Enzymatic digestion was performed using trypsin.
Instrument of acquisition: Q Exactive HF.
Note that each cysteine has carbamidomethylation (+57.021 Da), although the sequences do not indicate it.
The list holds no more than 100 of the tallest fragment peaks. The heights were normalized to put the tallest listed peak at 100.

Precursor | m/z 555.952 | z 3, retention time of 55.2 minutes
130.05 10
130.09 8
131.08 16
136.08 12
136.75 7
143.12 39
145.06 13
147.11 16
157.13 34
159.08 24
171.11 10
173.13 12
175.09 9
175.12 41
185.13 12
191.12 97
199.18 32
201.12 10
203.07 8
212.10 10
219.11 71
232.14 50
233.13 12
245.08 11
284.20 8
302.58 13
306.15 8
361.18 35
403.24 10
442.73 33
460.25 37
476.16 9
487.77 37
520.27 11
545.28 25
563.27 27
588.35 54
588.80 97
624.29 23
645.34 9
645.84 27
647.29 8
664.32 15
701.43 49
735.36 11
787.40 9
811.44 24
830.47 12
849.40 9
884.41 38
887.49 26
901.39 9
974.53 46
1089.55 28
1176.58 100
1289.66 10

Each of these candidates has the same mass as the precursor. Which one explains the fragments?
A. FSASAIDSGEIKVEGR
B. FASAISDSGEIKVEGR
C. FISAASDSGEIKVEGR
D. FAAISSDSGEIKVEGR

FASAISDSGEIKVEGR, candidate B.

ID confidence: 99%
Labelled peaks: y11 1176.58, a2 191.12, y11++ 588.80, b2 219.11, y5 588.35, y2 232.14, y6 701.43, y9 974.53, y1 175.12, y9++ 487.77, y4 460.25, y3 361.18, internal AI-CO 157.13, y10 1089.55, y8 887.49, y10++ 545.28, internal AS 159.08, internal AS-CO 131.08, internal SG 145.06, y7 830.47, internal IS-CO 173.13, internal AI 185.13, internal IS 201.12, y12 1289.66, y12++ 645.34, internal SD 203.07, b3 306.15